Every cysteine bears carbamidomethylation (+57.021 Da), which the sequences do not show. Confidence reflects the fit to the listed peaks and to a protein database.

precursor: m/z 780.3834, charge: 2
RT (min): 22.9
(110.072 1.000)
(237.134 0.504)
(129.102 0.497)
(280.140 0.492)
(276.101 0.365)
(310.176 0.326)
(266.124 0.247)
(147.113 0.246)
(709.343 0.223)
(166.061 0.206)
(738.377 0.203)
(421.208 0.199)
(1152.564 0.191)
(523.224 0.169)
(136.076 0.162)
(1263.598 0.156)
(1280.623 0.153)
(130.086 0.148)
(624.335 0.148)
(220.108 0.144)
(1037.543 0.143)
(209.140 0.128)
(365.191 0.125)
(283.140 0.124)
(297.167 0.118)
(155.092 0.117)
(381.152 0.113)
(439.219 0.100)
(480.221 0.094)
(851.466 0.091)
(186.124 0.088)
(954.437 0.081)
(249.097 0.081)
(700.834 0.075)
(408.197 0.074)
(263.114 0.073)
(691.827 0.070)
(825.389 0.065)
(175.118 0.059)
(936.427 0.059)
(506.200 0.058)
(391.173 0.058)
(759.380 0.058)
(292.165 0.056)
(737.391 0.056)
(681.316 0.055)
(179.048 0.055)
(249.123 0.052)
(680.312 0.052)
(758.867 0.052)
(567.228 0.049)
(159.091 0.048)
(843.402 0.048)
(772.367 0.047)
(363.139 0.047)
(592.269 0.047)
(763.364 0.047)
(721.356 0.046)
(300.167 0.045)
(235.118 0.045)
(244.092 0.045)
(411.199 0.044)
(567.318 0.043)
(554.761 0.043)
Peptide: [Carbamyl]-VHQDWLNGKEYK (prob. 0.99)
Mods: carbamylation on the N-terminus
Monoisotopic mass: 1558.7528 Da
Explained intensity: 65%
Backbone bonds with an ion: 11 of 11
From protein: Immunoglobulin heavy constant gamma 2 (IGHG2, P01859)
Protein positions: 188-199
Ion assignments: 110.072 imm(H), 129.102 y1-H2O, 280.140 b2, 310.176 y2, 266.124 int HQ, 147.113 y1, 709.343 y11++, 738.377 y6, 421.208 y3-H2O, 1152.564 y9, 523.224 b4, 136.076 imm(Y), 1263.598 y10-NH3, 1280.623 y10, 130.086 y1-NH3, 624.335 y5, 1037.543 y8, 381.152 int HQD, 439.219 y3, 851.466 y7, 186.124 int GK, 700.834 y11-NH3++, 408.197 b3, 936.427 b7, 506.200 b4-NH3, 391.173 b3-NH3, 292.165 y2-H2O, 567.228 int HQDW, 159.091 imm(W), 721.356 y6-NH3, 300.167 int NGK, 244.092 int QD, 567.318 y4

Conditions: The biological material was derived from Homo sapiens. Recorded for this sample: material: lung tissue; clinical group: lung squamous cell carcinoma tumor; method: label-free LC-MS/MS, Q Exactive, basic reversed-phase fractionation; fraction: bRPLC fraction 04. The data were collected using HCD fragmentation.